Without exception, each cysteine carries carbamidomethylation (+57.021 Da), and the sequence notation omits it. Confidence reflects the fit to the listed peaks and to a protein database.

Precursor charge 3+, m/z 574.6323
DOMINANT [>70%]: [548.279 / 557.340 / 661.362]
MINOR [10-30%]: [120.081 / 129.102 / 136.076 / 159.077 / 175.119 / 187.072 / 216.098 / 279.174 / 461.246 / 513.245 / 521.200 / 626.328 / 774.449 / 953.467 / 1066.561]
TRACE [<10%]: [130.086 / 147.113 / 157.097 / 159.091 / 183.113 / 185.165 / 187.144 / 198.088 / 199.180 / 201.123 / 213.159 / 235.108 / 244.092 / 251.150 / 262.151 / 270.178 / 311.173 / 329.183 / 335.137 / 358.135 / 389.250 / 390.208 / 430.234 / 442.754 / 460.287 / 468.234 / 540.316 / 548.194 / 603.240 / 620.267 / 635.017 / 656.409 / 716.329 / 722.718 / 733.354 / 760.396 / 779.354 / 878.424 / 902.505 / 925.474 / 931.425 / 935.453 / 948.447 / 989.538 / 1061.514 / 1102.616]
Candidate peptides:
1. DAGNYVLSQILSAQSR	99%
Molecular formula: C73H120N22O26
Explained intensity: 56%
Bonds covered: 14 of 15
Precursor neutral mass: 1720.875 Da
Order not fixed by the main ion series: D1-A2
Ions assigned:
136.076 immonium Y
159.077 a2
175.119 y1
183.113 internal LS-18
185.165 internal VL-28
187.072 b2
201.123 internal LS
213.159 internal VL
216.098 a3
244.092 b3
262.151 y2
311.173 internal LSQ-18
329.183 internal LSQ
335.137 internal GNY
358.135 b4
390.208 y3
442.754 y8-18^2
461.246 y4
521.200 b5
548.279 y5
603.240 b6-17
620.267 b6
661.362 y6
716.329 b7-17
733.354 b7
774.449 y7
902.505 y8
931.425 b9-17
948.447 b9
989.538 y9
1061.514 b10
1102.616 y10

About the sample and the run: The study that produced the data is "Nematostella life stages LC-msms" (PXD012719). Sample: Nematostella vectensis. Proteins were proteolysed with trypsin. Precursors were fragmented using HCD; instrument: Q Exactive.